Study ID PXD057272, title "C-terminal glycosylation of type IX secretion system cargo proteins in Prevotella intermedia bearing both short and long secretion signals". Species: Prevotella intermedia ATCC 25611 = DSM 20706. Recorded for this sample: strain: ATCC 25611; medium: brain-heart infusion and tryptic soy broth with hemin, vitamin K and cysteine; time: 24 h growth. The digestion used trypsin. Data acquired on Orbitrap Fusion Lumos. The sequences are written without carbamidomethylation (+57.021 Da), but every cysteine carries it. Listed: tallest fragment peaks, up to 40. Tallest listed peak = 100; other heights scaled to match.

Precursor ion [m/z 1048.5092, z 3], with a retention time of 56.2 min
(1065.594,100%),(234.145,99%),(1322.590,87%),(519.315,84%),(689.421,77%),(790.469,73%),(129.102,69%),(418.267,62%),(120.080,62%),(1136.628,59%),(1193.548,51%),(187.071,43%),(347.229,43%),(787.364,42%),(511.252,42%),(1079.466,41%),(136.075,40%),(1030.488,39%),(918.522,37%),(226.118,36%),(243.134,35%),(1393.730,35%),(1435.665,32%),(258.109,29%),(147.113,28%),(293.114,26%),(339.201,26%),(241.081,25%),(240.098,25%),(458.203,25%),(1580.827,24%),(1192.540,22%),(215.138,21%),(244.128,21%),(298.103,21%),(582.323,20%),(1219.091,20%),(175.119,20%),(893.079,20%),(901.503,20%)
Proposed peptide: DKPLQGDFEYELEGEEQAFQTGLTALSK - 0.95
Chemical formula: C139H211N33O50 | Precursor error: +2.4 ppm | Matched intensity: 85% | Bonds covered: 17 of 27 | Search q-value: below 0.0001 | Protein: Na(+)-translocating NADH-quinone reductase subunit A (nqrA, A0A0T7ANI6) | Location: 157-184 | Species: Prevotella intermedia
Labelled peaks: y1 = 147.113 | y2 = 234.145 | y3 = 347.229 | y4 = 418.267 | y5 = 519.315 | y7 = 689.421 | y8 = 790.469 | y9 = 918.522 | y10 = 1065.594 | y11 = 1136.628 | y13 = 1393.730 | b2 = 244.128 | b5 = 582.323 | b9 = 1030.488 | b10 = 1193.548 | b11 = 1322.590 | b12 = 1435.665 | y1-H2O = 129.102 | y9-NH3 = 901.503 | b2-H2O = 226.118 | internal EG = 187.071 | internal LT = 215.138 | internal EQ-H2O = 240.098 | internal EL = 243.134 | internal EQ = 258.109 | internal EY = 293.114 | internal PLQ = 339.201 | internal PLQGD = 511.252 | immonium F = 120.080 | immonium Y = 136.075